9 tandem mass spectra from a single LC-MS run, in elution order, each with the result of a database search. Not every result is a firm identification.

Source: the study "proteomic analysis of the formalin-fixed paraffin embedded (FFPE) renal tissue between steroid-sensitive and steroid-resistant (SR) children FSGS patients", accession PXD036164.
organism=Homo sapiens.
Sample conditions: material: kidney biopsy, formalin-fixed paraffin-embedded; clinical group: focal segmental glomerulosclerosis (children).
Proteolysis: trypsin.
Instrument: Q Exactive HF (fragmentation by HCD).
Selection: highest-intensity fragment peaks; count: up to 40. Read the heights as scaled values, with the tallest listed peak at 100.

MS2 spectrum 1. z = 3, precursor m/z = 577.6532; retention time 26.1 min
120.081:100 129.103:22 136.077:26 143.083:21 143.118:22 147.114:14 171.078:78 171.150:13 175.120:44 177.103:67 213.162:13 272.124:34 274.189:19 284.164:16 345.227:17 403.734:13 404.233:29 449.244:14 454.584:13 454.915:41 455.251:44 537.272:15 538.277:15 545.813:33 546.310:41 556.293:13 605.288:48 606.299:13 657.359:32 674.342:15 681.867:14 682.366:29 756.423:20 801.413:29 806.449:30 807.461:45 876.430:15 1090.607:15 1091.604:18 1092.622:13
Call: ENK[Methyl]TAVVVGTITDDVR (confidence 30%); alternatively E[Methyl]NKTAVVVGTITDDVR (confidence 10%)
The doubt is over which residue is modified.
Observed mass: 1729.938 Da
Matched peaks under the best match: {"y1": 175.120, "y2": 274.189, "y5": 605.288, "b6": 657.359, "b7": 756.423, "y7-H2O": 801.413, "y8": 876.430}

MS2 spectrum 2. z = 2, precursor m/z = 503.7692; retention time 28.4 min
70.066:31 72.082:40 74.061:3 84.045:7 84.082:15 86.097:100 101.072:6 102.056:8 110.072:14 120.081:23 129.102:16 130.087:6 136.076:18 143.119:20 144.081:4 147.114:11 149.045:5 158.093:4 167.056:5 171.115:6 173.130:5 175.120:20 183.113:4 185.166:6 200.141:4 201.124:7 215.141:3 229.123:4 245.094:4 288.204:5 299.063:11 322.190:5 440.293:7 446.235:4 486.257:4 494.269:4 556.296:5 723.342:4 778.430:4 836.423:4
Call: GLLNDAFQ[Deamidated]K (confidence 55%)
Observed mass: 1005.524 Da
Matched peaks: {"immonium K-NH3": 84.082, "immonium L/I": 86.097, "immonium F": 120.081, "y1-H2O": 129.102, "y1-NH3": 130.087, "a2": 143.119, "y1": 147.114, "b2": 171.115, "y4": 494.269, "y6": 723.342, "y7": 836.423}

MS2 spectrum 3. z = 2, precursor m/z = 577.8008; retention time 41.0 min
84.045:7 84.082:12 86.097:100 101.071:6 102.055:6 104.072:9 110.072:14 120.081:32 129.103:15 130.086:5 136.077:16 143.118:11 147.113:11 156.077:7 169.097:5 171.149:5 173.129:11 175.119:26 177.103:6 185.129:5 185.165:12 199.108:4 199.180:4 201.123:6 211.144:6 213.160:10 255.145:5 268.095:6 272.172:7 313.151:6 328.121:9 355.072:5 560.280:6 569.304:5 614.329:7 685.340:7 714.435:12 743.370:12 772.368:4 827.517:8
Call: [Formyl]-VANVELYYR (confidence 85%)
Calculated mass: 1153.5768 Da | Mass error: +8.9 ppm | Share of listed intensity explained: 41% | Species: Homo sapiens | Observed mass: 1153.587 Da
Matched peaks: {"immonium E-H2O": 84.045, "immonium L/I": 86.097, "immonium E": 102.055, "immonium Y": 136.077, "y1": 175.119, "b2": 199.108, "b3": 313.151, "y4": 614.329, "y5": 743.370}

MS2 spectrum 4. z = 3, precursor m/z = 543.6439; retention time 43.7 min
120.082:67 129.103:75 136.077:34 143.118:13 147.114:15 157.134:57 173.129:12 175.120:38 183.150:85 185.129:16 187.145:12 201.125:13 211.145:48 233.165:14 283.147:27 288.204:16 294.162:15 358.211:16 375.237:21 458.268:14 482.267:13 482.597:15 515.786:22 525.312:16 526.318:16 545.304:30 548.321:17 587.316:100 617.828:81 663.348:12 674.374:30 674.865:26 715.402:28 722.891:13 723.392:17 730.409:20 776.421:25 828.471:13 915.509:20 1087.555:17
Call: AIPLFGN[Deamidated]SLKPDSLR (confidence 98%)
Calculated mass: 1627.8934 Da | Mass error: +10.1 ppm | Share of listed intensity explained: 65% | Species: Homo sapiens | Observed mass: 1627.910 Da
Matched peaks: {"immonium F": 120.082, "a2": 157.134, "int. SL-CO": 173.129, "y1": 175.120, "int. IP-CO": 183.150, "b2": 185.129, "int. SL": 201.125, "int. IP": 211.145, "y2": 288.204, "y5²⁺": 294.162, "y6²⁺": 358.211, "y3": 375.237, "y8²⁺": 458.268, "y13³⁺": 482.267, "y13³⁺ isotope": 482.597, "y9²⁺": 515.786, "y5": 587.316, "y11²⁺": 617.828, "y12²⁺": 674.374, "y6": 715.402, "y13²⁺": 722.891, "y13²⁺ isotope": 723.392}

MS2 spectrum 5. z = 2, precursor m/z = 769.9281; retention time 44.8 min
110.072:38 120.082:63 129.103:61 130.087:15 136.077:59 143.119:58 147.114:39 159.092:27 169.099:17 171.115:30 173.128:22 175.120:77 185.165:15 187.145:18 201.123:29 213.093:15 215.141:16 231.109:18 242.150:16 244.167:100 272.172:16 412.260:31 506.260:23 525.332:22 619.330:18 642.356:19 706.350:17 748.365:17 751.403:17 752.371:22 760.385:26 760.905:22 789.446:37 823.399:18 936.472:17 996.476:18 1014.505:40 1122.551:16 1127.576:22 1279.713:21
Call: EAWK[Methyl]IWADIPAPK (confidence 30%); alternatively E[Methyl]AWKIWADIPAPK (confidence 10%)
The doubt is over which residue is modified.
Observed mass: 1537.842 Da
Matched peaks under the best match: {"y1-H2O": 129.103, "y1-NH3": 130.087, "y1": 147.114, "immonium W": 159.092, "y2": 244.167, "y4": 412.260, "y5": 525.332, "b5": 642.356, "parent-H2O²⁺": 760.905, "b8-H2O": 996.476, "b8": 1014.505, "b9": 1127.576}

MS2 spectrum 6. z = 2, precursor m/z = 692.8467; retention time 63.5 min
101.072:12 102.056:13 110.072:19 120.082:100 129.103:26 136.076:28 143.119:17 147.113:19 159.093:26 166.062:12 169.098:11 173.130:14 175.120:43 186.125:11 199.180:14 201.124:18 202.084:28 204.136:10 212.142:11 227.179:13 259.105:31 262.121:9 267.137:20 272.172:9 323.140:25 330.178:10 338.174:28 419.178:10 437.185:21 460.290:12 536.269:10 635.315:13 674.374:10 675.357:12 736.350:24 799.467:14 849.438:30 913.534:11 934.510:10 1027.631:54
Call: [Formyl]-FFNVLTTNTDGK (confidence 85%)
Calculated mass: 1383.6670 Da | Mass error: +8.5 ppm | Share of listed intensity explained: 34% | Species: Homo sapiens | Observed mass: 1383.679 Da
Matched peaks: {"immonium F": 120.082, "y1-H2O": 129.103, "y1": 147.113, "y2-H2O": 186.125, "y2": 204.136, "b2": 323.140, "b3-H2O": 419.178, "b3": 437.185, "y7": 736.350, "y8": 849.438}

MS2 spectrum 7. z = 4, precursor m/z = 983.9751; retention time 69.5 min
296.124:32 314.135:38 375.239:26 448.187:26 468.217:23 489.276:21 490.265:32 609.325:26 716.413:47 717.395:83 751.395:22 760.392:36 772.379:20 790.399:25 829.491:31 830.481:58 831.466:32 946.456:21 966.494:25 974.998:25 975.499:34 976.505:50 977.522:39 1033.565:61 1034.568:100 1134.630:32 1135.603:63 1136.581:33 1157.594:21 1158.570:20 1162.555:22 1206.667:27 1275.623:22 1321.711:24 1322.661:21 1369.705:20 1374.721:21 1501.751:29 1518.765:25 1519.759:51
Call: ESPLSLYNEELVSM[Oxidation]NVQGDYEPTDATGFININ[Deamidated]SLR (confidence 70%); alternatively ESPLSLYNEELVSM[Oxidation]NVQGDYEPTDATGFIN[Deamidated]INSLR (confidence 15%)
The doubt is over which residue is modified.
Species: Homo sapiens | Observed mass: 3931.871 Da
Matched peaks under the best match: {"b3-H2O": 296.124, "b3": 314.135, "y3": 375.239, "int. VSM[Oxidation]N": 448.187, "y8²⁺": 489.276, "y4": 490.265, "b6-H2O": 609.325, "y6": 717.395, "y14-H2O²⁺": 751.395, "y14²⁺": 760.392, "b7-H2O": 772.379, "b7": 790.399, "y7": 830.481, "y9": 1034.568, "y10": 1135.603, "y11": 1206.667, "b11": 1275.623, "y14-H2O": 1501.751, "y14": 1519.759}

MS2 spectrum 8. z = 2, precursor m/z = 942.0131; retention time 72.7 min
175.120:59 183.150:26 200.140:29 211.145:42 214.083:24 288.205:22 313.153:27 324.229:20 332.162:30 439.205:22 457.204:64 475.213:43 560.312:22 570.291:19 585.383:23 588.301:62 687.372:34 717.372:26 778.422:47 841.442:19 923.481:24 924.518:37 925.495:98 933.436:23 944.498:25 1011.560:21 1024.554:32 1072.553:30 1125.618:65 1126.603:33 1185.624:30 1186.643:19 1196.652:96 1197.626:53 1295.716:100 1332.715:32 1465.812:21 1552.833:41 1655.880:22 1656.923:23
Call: [Carbamidomethyl]-SSVSGIVATVFGATGFLGR (confidence 65%)
Observed mass: 1882.012 Da
Matched peaks: {"y1": 175.120, "b2-H2O": 214.083, "b3-H2O": 313.153, "b5-H2O": 457.204, "b5": 475.213, "b6-H2O": 570.291, "b6": 588.301, "b7": 687.372, "y8": 778.422, "b9-H2O": 841.442, "y9": 925.495, "y10": 1024.554, "y11": 1125.618, "y12": 1196.652, "y13": 1295.716, "y15": 1465.812, "y16": 1552.833}

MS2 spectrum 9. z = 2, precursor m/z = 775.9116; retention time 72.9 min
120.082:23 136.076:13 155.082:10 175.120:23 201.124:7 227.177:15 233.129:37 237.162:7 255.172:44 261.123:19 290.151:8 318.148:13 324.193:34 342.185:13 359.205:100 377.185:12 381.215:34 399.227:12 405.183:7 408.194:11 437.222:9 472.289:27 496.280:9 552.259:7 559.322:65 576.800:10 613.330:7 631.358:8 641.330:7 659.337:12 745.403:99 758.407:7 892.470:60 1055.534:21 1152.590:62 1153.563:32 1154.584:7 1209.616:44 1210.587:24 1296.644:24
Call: [Formyl]-LLSGPYFWSLPSR (confidence 90%)
Calculated mass: 1549.7929 Da | Mass error: +10.1 ppm | Share of listed intensity explained: 85% | Species: Homo sapiens | Observed mass: 1549.809 Da
Matched peaks: {"immonium F": 120.082, "immonium Y": 136.076, "int. GP": 155.082, "y1": 175.120, "int. LS": 201.124, "a2": 227.177, "int. PY-CO": 233.129, "b2-H2O": 237.162, "b2": 255.172, "int. PY": 261.123, "int. GPY": 318.148, "b3-H2O": 324.193, "y3": 359.205, "b4-H2O": 381.215, "b4": 399.227, "int. PYF": 408.194, "y4": 472.289, "b5": 496.280, "y5": 559.322, "y9²⁺": 576.800, "b6-H2O": 641.330, "b6": 659.337, "y6": 745.403, "y7": 892.470, "y8": 1055.534, "y9": 1152.590, "y10": 1209.616, "y11": 1296.644}